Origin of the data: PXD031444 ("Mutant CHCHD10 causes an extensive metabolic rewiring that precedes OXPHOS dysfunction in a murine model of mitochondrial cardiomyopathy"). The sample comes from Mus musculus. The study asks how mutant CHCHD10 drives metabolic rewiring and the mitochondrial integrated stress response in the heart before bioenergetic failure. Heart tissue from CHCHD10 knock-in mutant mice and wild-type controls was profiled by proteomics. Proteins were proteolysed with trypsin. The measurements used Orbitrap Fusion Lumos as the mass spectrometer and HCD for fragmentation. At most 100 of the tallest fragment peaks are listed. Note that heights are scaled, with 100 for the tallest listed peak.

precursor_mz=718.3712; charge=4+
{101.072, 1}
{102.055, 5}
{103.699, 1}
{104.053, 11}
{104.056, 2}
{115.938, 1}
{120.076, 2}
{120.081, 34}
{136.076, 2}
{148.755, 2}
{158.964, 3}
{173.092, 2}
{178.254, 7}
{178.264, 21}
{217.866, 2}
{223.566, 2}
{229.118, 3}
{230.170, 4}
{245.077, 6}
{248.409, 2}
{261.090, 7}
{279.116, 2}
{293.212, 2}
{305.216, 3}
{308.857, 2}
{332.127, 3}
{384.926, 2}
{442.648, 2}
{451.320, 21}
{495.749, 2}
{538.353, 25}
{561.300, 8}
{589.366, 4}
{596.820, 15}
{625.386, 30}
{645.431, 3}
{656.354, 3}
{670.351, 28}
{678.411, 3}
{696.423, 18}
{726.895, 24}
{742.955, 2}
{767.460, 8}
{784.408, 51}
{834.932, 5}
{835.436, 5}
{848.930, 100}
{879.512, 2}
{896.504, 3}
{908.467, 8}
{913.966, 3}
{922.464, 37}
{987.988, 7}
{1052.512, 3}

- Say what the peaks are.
  y1 +K[TMTpro] (451.320), y2 +S (538.353), y3 +S (625.386), y4 +A (696.423), y5 +A (767.460), y6 +E (896.504), b7^2 (561.300), b8^2 +A (596.820), b9^2 +F (670.351), b10^2 +L (726.895), b11^2 +D (784.408), b12^2 +E (848.930), b13^2 +F (922.464), b14^2 +M (987.988), b15^2 +E (1052.512), y4-H2O (678.411), LD internal (229.118), DE internal (245.077), ME internal (261.090), FM internal (279.116), MEA internal (332.127), immonium E (102.055), immonium M (104.053), immonium F (120.081), immonium Y (136.076), whole tag (305.216)

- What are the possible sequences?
  * [TMTpro]-VRGPEYDAFLDEFMEAASSK[TMTpro]	high

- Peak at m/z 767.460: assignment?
  m/z 767.460 is y5: the last 5 residues (AASSK), charge 1+.

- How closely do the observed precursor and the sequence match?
  That is an error of +3.6 ppm, since the calculated m/z is 718.3686.

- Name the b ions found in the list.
  b7, b8, b9, b10, b11, b12, b13, b14 and b15.

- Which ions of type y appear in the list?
  y1, y2, y3, y4, y5 and y6.